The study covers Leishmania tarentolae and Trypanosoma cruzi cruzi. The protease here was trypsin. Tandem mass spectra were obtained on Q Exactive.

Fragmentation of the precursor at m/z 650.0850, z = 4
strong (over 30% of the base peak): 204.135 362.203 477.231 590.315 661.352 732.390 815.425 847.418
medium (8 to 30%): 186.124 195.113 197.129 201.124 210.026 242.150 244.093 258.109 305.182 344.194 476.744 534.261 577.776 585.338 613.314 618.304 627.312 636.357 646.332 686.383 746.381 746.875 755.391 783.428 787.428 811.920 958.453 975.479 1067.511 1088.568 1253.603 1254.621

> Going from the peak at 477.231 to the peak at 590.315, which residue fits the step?
Subtraction gives 113.084, which matches the residue mass of leucine or isoleucine (L/I) (113.084).

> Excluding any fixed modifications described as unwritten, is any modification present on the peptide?
Negative.

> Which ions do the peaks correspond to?
204.135: y2 +GK | 305.182: y3 +T | 362.203: y4 +G | 477.231: y5 +D | 590.315: y6 +L | 661.352: y7 +A | 732.390: y8 +A | 847.418: y9 +D | 975.479: y10 +Q | 1088.568: y11 +L | 201.124: b2 +VT | 585.338: b5 +IRD | 686.383: b6 +T | 815.425: b7 +E | 476.744: b8^2 +H | 1067.511: b9 +D | 534.261: b9^2 | 577.776: b10^2 +S | 1253.603: b11 +V | 627.312: b11^2 | 755.391: b13^2 +KQ | 811.920: b14^2 +L | 646.332: b17^3 +QDA | 186.124: y2-18 | 344.194: y4-18 | 958.453: y10-17 | 618.304: b11-18^2 | 746.381: b13-18^2 | 746.875: b13-17^2 | 787.428: a7 | 242.150: int QL | 244.093: int QD | 258.109: int DAA

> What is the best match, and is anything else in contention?
VTIRDTEHDSVKQLQDAALDGTGK
Posterior probability: 99%
Other contenders: none close

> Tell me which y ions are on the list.
y2, y3, y4, y5, y6, y7, y8, y9, y10 and y11.

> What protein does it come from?
Uncharacterized protein (LtaPh_1500700, A0A640KBX9, Leishmania tarentolae), residues 268 to 291.